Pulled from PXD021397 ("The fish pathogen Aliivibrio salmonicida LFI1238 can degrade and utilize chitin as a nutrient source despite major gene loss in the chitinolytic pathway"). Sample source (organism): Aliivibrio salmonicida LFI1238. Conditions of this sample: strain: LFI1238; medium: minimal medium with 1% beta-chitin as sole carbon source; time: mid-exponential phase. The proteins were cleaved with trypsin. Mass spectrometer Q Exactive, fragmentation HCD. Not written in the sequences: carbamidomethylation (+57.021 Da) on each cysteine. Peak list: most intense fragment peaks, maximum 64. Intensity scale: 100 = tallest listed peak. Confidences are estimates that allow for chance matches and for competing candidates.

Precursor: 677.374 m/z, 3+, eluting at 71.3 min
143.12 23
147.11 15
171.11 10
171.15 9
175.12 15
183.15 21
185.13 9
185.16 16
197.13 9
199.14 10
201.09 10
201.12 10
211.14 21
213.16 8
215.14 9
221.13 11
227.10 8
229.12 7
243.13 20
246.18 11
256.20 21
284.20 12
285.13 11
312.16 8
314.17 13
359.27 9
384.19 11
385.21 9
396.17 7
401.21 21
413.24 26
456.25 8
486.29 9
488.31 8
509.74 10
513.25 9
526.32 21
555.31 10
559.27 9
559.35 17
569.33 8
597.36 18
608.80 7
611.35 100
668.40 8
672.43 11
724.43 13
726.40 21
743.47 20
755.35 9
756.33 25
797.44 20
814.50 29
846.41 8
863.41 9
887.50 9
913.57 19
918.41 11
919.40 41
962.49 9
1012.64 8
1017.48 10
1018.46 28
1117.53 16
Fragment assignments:
y1 147.11
y2 246.18
b2 285.13
internal LAE 314.17
y3 359.27
internal ALAE 385.21
b3-H2O 396.17
internal AELV 413.24
y4 488.31
b9++ 509.74
b4 513.25
b10++ 559.27
y5 559.35
b11++ 608.80
y6 672.43
y7 743.47
b7 756.33
y8 814.50
y9 913.57
b8 919.40
y10 1012.64
b9 1018.46
b10 1117.53
Candidates: {"HFEVN[+0.9840]AGYVVVAALAELVK": 0.95}
Modifications: deamidation on N5
Molecular formula: C95H148N22O27
Calculated monoisotopic mass: 2029.0884 Da
Intensity explained: 37%
Bonds covered: 14 of 18
Species: Aliivibrio salmonicida
Observed mass: 2029.100 Da
Order taken from the database: H1-F2, E3-V4, N5-G7